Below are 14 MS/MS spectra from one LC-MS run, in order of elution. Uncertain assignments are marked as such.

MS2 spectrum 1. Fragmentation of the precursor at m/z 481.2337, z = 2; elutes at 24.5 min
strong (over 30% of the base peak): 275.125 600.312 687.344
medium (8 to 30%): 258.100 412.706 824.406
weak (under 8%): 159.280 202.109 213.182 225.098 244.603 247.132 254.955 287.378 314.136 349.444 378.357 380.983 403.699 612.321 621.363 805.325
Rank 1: HHSGPSPSR (confidence 0.90)
Theoretical neutral mass: 960.4526 Da; Intensity explained: 77%; Backbone bonds with an ion: 3 of 8; Order not fixed by the main ion series: G4-R9
Fragment matches:
225.098 internal HS
247.132 a2
275.125 b2
403.699 y8-18^2
412.706 y8^2
600.312 y6
687.344 y7
824.406 y8

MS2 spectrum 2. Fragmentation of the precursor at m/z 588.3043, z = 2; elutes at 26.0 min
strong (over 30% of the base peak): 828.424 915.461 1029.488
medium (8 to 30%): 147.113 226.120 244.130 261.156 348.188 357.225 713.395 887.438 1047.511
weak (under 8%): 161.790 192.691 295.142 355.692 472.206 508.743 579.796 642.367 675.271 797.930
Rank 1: none found

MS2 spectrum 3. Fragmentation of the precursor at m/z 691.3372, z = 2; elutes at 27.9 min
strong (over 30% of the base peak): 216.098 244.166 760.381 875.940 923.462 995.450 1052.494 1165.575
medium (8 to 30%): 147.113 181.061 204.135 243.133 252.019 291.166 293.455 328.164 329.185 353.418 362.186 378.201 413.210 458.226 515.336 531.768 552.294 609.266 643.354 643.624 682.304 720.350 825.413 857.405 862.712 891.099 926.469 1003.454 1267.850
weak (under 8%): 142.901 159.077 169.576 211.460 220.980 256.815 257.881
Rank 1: none found

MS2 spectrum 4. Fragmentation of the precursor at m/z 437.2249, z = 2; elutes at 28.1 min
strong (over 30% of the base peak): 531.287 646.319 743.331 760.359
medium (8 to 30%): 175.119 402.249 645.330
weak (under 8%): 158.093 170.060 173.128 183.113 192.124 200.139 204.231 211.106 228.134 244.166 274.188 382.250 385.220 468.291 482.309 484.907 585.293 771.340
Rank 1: VQDEINR (confidence 0.90)
Theoretical neutral mass: 872.4352 Da; Intensity explained: 42%; Backbone bonds with an ion: 5 of 6; Order not fixed by the main ion series: V1-Q2
Fragment matches:
158.093 y1-17
175.119 y1
200.139 a2
211.106 b2-17
228.134 b2
385.220 y3-17
402.249 y3
531.287 y4
585.293 b5
646.319 y5

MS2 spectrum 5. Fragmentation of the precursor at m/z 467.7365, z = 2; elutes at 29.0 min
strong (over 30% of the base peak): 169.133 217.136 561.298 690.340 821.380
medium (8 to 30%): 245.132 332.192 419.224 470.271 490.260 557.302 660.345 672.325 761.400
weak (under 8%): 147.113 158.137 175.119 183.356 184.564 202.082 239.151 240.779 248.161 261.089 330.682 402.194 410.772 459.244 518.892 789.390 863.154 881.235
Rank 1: LMEEKER (confidence 0.65); else other (confidence 0.35)
Fragment matches:
175.119 y1
217.136 a2
245.132 b2
261.089 internal ME
561.298 y4
672.325 y5-18
690.340 y5
821.380 y6

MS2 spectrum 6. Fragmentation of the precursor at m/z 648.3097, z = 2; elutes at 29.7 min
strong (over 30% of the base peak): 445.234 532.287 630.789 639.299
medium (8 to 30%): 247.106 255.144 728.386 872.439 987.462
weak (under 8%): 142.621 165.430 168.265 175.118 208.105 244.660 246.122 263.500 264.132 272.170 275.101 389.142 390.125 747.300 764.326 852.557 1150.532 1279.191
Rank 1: no peptide assigned

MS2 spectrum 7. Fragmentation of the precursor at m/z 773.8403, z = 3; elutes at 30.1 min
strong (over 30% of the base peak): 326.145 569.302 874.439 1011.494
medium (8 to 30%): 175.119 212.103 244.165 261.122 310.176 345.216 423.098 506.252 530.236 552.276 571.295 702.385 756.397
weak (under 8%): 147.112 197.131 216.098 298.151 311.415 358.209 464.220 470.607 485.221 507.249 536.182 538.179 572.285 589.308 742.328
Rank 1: unidentified

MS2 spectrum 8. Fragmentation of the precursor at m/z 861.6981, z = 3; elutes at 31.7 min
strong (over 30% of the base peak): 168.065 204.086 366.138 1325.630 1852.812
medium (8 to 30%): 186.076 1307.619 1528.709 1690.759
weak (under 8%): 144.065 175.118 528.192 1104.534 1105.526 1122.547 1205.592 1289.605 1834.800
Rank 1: no peptide assigned

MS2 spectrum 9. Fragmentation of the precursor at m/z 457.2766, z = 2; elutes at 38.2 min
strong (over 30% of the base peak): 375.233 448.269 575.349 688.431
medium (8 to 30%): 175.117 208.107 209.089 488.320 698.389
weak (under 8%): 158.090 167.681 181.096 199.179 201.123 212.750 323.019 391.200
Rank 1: QPLLSSLR (confidence 0.75); else other (confidence 0.25)
Fragment matches:
158.090 y1-17
175.117 y1
201.123 internal LS
208.107 b2-18
209.089 b2-17
375.233 y3
448.269 parent-18^2
575.349 y5
688.431 y6

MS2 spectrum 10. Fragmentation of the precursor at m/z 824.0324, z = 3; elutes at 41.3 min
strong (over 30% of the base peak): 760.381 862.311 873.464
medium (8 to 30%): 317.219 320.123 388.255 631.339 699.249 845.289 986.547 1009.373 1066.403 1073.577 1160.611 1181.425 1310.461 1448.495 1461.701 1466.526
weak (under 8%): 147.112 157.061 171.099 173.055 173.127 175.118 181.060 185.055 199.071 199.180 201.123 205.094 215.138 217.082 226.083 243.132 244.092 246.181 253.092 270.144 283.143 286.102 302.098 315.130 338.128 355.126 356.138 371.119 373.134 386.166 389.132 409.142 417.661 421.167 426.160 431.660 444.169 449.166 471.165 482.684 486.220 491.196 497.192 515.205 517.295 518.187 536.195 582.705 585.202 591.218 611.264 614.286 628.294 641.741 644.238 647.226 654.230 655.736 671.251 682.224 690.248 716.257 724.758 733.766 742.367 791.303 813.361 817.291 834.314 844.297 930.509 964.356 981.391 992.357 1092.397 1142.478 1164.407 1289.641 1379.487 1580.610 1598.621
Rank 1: no confident match

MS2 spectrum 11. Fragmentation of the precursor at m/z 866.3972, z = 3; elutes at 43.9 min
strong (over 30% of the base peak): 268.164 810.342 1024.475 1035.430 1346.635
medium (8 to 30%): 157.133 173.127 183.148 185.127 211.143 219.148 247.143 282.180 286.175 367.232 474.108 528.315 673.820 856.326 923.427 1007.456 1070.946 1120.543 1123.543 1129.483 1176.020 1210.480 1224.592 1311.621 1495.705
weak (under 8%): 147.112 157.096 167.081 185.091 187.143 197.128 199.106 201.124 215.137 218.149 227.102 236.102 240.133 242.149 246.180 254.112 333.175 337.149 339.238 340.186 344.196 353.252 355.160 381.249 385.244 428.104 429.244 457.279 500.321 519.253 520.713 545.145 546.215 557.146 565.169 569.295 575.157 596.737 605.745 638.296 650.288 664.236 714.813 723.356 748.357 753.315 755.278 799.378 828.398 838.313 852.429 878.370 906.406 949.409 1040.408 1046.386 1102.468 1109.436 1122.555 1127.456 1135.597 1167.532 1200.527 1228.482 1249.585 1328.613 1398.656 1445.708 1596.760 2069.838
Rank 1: no reliable match

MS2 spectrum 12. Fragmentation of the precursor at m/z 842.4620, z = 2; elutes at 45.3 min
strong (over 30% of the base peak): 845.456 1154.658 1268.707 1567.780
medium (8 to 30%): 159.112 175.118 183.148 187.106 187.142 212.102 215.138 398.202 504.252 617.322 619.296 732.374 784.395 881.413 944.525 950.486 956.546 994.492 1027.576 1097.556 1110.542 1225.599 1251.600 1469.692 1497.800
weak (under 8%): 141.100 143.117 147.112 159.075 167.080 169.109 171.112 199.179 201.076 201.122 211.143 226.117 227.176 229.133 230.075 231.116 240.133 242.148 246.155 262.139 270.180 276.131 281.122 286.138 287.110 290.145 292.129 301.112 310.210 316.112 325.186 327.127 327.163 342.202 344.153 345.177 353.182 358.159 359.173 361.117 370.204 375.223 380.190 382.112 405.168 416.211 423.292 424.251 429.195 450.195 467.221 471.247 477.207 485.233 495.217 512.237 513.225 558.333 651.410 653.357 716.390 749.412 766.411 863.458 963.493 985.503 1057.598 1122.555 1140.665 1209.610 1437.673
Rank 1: SVGTANPLVLIDEIDK (confidence 0.99)
Theoretical neutral mass: 1682.9091 Da; Intensity explained: 42%; Backbone bonds with an ion: 12 of 15; Order not fixed by the main ion series: S1-V2, G3-T4, D12-E13
Fragment matches:
147.112 y1
159.112 a2
187.106 b2
226.117 b3-18
262.139 y2
310.210 internal PLV
325.186 internal NPL
327.163 b4-18
342.202 internal LID
344.153 internal GTAN
345.177 b4
358.159 internal IDE
375.223 y3
398.202 b5-18
416.211 b5
423.292 internal PLVL
424.251 internal NPLV
512.237 b6-18
513.225 b6-17
619.296 y5
732.374 y6
749.412 y14^2
845.456 y7
944.525 y8
1057.598 y9
1154.658 y10
1268.707 y11
1497.800 y14
Likely interfering peptide: TLEDGAFSFVIVDDR, 2+, precursor 842.41. Ions: y1 175.118, b2 215.138, y2 290.145, y3 405.168, y5 617.322, y6 716.390, y7 863.458, y8 950.486, y9 1097.556, y13 1469.692

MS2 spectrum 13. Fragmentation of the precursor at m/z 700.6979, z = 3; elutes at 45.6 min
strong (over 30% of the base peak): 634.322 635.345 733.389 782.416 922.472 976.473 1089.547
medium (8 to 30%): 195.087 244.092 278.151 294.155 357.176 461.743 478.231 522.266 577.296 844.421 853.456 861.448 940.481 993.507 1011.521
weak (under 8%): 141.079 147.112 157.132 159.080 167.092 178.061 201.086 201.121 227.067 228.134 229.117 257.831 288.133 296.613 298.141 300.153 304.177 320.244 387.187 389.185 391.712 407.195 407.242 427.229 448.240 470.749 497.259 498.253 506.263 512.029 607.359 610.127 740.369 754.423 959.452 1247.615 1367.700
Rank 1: unidentified

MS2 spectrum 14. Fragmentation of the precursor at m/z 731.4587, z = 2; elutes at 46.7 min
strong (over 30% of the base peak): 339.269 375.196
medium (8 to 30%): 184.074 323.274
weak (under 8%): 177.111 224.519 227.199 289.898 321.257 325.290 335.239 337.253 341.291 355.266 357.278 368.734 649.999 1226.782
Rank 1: none found

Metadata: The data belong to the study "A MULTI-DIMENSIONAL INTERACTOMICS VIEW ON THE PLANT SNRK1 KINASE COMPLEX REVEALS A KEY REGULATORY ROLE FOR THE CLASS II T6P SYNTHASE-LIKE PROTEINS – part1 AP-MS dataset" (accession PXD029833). Sample: Arabidopsis thaliana. The protein sample was treated with trypsin for digestion.